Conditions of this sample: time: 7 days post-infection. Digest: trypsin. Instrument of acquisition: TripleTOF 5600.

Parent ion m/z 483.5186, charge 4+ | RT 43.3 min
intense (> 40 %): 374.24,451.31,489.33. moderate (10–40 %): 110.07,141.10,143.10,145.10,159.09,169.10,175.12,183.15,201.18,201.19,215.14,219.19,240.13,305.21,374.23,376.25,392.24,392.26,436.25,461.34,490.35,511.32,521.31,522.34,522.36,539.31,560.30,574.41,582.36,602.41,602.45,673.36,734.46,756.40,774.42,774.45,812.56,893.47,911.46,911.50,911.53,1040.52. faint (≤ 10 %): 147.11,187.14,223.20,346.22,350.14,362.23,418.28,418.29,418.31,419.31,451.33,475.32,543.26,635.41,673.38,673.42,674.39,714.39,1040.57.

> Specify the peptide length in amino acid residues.
It has 14 residues.

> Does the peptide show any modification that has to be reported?
Yes. To report: an iTRAQ 8-plex tag on the N-terminus.

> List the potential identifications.
* (+304.21)-SFPAAIEHTIQWAR	secure

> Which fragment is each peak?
[(110.07, "imm H"), (159.09, "imm W"), (175.12, "y1"), (240.13, "internal-PAA"), (392.24, "b1"), (511.32, "a2"), (521.31, "b2-H2O"), (539.31, "b2"), (543.26, "y4-NH3"), (560.30, "y4"), (673.38, "y5"), (756.40, "y6-H2O"), (774.42, "y6"), (893.47, "y7-H2O"), (911.50, "y7"), (1040.52, "y8")]

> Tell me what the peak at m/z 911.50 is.
Ion y7 is the peak at m/z 911.50: the last 7 residues (HTIQWAR), charge 1+.

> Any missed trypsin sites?
There are none.

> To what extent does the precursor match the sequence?
Error in ppm: +4.4 (calculated m/z 483.5165).

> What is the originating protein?
Ubiquitin-activating enzyme E1 C-terminal domain-containing protein (UBA6, A0ABI7XLC8), residues 629 to 642.